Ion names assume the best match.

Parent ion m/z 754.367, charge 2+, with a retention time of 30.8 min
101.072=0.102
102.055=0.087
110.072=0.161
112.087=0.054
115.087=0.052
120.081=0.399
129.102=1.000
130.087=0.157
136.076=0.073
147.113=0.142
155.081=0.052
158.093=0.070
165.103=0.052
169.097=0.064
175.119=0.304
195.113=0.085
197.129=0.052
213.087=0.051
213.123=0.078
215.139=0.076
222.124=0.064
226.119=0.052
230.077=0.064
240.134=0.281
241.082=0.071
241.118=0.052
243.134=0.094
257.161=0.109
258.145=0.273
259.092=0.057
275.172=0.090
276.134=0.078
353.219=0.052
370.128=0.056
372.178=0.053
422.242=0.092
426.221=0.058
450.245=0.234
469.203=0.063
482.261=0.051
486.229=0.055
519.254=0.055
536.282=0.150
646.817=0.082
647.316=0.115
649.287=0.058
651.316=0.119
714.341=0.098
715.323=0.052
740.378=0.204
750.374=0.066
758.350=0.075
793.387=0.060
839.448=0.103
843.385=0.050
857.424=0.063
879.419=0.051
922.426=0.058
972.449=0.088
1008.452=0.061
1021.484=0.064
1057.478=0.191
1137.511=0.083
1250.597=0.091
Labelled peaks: 101.072: imm. Q, 102.055: imm. E, 120.081: imm. F, 129.102: y1-H2O+, 130.087: y1-NH3+, 147.113: y1+, 240.134: b2-H2O+, 241.118: b2-NH3+, 257.161: y2-H2O+, 258.145: b2+, 275.172: y2+, 353.219: b3-H2O+, 372.178: int. ELE, 422.242: y3+, 482.261: b4-H2O+, 519.254: y4-NH3+, 536.282: y4+, 651.316: y5+, 750.374: y6+, 758.350: b6+, 857.424: b7+, 879.419: y7+, 972.449: b8+, 1008.452: y8+, 1137.511: y9+, 1250.597: y10+
Shortlist: {"KELEEEVN(deam)NFQK": "99%"}
Elemental formula: C65H102N16O25 | Monoisotopic mass: 1506.7202 Da | Share of listed intensity explained: 54% | Bond coverage: 10 of 11 | Protein match: Septin-11 (SEPTIN11, Q9NVA2) | Species: Homo sapiens | Residues the ladder does not order: K1-E2

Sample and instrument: Sample origin: Homo sapiens. Sample conditions: material: fibroblast cells; treatment: interleukin 1-beta; extract: nuclear protein fraction; method: data-dependent LC-MS/MS, Q Exactive, label-free. Cleaved with trypsin. Fragmentation technique: HCD.